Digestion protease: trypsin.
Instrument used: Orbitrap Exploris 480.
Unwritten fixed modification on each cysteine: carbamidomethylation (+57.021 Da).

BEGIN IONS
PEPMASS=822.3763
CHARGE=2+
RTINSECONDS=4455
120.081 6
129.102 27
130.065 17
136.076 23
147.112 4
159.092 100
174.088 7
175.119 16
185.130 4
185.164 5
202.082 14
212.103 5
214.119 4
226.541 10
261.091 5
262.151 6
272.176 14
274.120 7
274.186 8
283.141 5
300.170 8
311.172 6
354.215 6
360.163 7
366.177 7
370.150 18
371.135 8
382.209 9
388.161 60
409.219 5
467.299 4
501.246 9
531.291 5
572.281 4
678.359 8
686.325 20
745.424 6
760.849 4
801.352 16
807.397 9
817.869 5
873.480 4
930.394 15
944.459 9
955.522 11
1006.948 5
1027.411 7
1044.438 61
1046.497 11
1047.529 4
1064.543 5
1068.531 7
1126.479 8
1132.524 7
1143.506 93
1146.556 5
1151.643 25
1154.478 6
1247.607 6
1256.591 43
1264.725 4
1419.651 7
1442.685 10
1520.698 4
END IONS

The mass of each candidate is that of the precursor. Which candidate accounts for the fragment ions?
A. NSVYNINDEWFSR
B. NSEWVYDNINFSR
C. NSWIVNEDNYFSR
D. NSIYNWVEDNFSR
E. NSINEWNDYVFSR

Candidate C, NSWIVNEDNYFSR.

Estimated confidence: 0.99
Assignments:
120.081: immonium F
136.076: immonium Y
159.092: immonium W
174.088: a2
175.119: y1
202.082: b2
214.119: internal VN
262.151: y2
272.176: internal WI-CO
274.120: internal SW
300.170: internal WI
360.163: a3
370.150: b3-H2O
371.135: b3-NH3
388.161: b3
409.219: y3
501.246: b4
572.281: y4
686.325: y5
801.352: y6
930.394: y7
1027.411: y8-NH3
1044.438: y8
1126.479: y9-NH3
1143.506: y9
1256.591: y10